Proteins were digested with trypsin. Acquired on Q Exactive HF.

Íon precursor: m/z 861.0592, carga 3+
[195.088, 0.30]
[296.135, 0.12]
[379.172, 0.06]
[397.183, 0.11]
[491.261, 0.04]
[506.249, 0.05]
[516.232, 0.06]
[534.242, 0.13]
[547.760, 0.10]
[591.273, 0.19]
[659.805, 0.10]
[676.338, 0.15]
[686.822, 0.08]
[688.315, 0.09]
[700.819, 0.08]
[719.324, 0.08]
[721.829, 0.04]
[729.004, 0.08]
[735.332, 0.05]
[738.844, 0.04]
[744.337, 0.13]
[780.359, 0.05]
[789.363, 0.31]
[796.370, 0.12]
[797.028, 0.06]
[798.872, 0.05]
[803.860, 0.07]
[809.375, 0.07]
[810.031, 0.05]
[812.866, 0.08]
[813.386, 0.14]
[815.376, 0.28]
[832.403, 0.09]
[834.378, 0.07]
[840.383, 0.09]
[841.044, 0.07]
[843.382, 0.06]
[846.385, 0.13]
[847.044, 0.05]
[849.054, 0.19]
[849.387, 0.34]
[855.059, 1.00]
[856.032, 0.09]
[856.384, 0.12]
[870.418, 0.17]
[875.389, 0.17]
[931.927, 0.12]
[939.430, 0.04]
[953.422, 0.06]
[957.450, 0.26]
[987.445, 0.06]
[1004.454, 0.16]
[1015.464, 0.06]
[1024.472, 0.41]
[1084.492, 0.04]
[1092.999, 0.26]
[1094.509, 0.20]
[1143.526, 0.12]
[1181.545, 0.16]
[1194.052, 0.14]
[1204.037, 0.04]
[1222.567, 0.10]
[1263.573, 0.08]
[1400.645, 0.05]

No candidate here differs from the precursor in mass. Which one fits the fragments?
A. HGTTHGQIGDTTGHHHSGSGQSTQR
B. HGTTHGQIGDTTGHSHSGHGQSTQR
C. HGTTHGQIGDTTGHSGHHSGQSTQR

Answer: B
Looking at matched b and y ions, we get 27 for A, 33 for B and 30 for C.

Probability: 99%
Explained peaks:
y4: 491.261
y6: 676.338
y8: 870.418
y9: 957.450
y10: 1094.509
y10^2: 547.760
y11: 1181.545
y12^2: 659.805
y13^2: 688.315
y14^2: 738.844
y15^2: 789.363
y17^2: 875.389
y18^2: 931.927
y20^2: 1024.472
y21^2: 1092.999
y22^2: 1143.526
y23^2: 1194.052
y24^2: 1222.567
b2: 195.088
b3: 296.135
b4: 397.183
b5: 534.242
b7: 719.324
b8: 832.403
b10: 1004.454
b13: 1263.573
b14: 1400.645
b14^2: 700.819
b15^2: 744.337
b16^2: 812.866
b17^2: 856.384
b19^2: 953.422
b24^2: 1204.037
y7-NH3: 796.370
y15-H2O^2: 780.359
y20-H2O^2: 1015.464
y21-NH3^2: 1084.492
b4-H2O: 379.172
b5-H2O: 516.232
b8-NH3: 815.376
b15-H2O^2: 735.332
b16-H2O^2: 803.860
a5: 506.249
precursor-H2O^3: 855.059